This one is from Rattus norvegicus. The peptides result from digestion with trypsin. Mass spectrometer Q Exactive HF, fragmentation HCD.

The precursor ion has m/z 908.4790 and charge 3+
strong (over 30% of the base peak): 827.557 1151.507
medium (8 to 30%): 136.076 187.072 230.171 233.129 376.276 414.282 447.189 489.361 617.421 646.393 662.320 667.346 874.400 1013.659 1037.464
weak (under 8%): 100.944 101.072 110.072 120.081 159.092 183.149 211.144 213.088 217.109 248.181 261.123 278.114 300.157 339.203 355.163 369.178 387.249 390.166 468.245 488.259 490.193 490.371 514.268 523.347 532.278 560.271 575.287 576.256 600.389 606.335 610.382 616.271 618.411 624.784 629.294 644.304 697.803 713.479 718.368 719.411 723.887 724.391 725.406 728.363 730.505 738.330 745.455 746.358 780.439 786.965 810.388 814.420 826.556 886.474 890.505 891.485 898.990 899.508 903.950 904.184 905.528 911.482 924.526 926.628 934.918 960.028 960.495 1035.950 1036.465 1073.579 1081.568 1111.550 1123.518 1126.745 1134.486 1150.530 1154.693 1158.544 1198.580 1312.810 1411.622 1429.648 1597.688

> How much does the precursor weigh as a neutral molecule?
Take the m/z, subtract 1.00728, multiply what remains by 3, and you get 2722.415 Da.

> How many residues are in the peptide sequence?
20 residues long.

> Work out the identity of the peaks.
* 101.072 = Q immonium
* 136.076 = Y immonium
* 183.149 = int(PL-CO)
* 187.072 = int(Q(deam)G)
* 211.144 = int(PL)
* 213.088 = int(PD)
* 230.171 = cleaved tag
* 233.129 = int(PY-CO)
* 261.123 = int(PY)
* 278.114 = int(YN)
* 300.157 = int(Q(deam)GI)
* 339.203 = int(PLQ)
* 376.276 = y1
* 390.166 = int(PYQ(deam))
* 414.282 = y5^2
* 447.189 = int(PYQ(deam)G)
* 488.259 = b2
* 489.361 = y2
* 490.193 = int(PDYN)
* 560.271 = int(PYQ(deam)GI)
* 575.287 = b3
* 600.389 = y3-NH3
* 617.421 = y3
* 644.304 = b4-H2O
* 662.320 = b4
* 713.479 = y4-NH3
* 730.505 = y4
* 786.965 = y12^2
* 827.557 = y5
* 874.400 = b6
* 926.628 = y6
* 1013.659 = y7
* 1037.464 = b7
* 1123.518 = a8
* 1126.745 = y8
* 1134.486 = b8-NH3
* 1151.507 = b8
* 1312.810 = y10
* 1411.622 = b10
* 1597.688 = b12

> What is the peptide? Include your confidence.
(tmt)-EESSPDYNPYQ(deam)GISVPLQLK(tmt) (confident, 98%)